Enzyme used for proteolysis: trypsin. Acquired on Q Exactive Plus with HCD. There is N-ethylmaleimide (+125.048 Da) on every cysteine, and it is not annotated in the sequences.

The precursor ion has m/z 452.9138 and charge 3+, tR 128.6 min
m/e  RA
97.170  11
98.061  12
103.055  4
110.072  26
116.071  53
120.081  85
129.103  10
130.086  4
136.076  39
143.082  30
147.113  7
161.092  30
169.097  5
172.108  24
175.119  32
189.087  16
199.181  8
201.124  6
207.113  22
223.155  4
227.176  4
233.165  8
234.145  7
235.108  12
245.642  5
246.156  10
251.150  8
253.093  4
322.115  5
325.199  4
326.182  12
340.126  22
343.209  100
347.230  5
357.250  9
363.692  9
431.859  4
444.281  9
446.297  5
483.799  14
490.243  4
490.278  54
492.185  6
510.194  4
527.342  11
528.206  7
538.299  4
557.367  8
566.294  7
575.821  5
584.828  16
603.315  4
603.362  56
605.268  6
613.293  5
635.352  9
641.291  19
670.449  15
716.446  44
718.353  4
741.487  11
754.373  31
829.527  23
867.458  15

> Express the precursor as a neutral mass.
From (m/z − 1.00728) × 3 we get 1355.720 Da.

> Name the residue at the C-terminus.
Arginine, written R.

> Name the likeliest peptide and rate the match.
1. STSDHLLLFPAR [0.99]

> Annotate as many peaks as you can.
imm(H) (110.072); imm(F) (120.081); a2 (161.092); int. PA (169.097); y3++ (172.108); y1 (175.119); b2 (189.087); int. LL-CO (199.181); int. HL-CO (223.155); int. LL (227.176); y4++ (245.642); y2 (246.156); int. HL (251.150); int. DH (253.093); int. SDH-H2O (322.115); y3-H2O (325.199); y3-NH3 (326.182); int. SDH (340.126); y3 (343.209); y8++ (483.799); y4 (490.278); b5-H2O (510.194); b5 (528.206); y10-H2O++ (575.821); y10++ (584.828); y5 (603.362); a6 (613.293); y11++ (635.352); b6 (641.291); y6 (716.446); b7 (754.373); y7 (829.527); b8 (867.458)

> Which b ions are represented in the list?
b2, b5, b6, b7 and b8.

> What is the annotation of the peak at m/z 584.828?
The m/z 584.828 peak is y10++, meaning the last 10 residues (SDHLLLFPAR), charge 2+.

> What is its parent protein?
E3 ubiquitin-protein ligase hyd (hyd, P51592), residues 2258 to 2269.

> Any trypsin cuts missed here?
No missed sites.